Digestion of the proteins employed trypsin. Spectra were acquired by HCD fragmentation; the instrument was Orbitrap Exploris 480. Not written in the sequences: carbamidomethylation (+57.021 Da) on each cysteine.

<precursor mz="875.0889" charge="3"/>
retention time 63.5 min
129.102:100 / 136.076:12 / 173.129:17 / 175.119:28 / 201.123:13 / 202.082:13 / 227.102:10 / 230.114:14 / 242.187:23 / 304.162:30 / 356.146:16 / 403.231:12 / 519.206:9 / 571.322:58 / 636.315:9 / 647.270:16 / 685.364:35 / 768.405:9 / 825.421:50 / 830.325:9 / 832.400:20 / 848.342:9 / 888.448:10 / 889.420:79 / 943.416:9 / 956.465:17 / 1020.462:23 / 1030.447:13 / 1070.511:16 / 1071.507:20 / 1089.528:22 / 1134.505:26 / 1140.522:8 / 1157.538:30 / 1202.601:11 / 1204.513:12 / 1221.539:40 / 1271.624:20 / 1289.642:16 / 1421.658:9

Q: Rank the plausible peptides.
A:
- LKPEEYQGGSISISNMGM(ox)NPAVER (0.99)

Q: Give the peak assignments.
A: 889.420 -> y8 | 571.322 -> y5 | 825.421 -> y8-CH4SO | 1221.539 -> y11 | 685.364 -> y6 | 1157.538 -> y11-CH4SO | 304.162 -> y2 | 175.119 -> y1 | 1134.505 -> y10 | 1020.462 -> y9 | 242.187 -> b2 | 1089.528 -> b10 | 1271.624 -> b12-H2O | 832.400 -> y7 | 1071.507 -> b10-H2O | 956.465 -> y9-CH4SO | 173.129 -> internal-SI-CO | 1070.511 -> y10-CH4SO | 647.270 -> internal-PEEYQ | 1289.642 -> b12 | 356.146 -> internal-PEE | 201.123 -> internal-SI | 202.082 -> internal-SN | 403.231 -> y3 | 1204.513 -> y11-NH3 | 136.076 -> immonium Y | 1202.601 -> b11 | 227.102 -> internal-PE | 888.448 -> b7 | 1421.658 -> y13 | 768.405 -> y7-CH4SO | 519.206 -> internal-PEEY | 636.315 -> b12-H2O(2+)

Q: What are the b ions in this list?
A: b2, b7, b10, b11 and b12.

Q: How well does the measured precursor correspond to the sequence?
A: A theoretical m/z of 875.0879 puts the error at +1.2 ppm.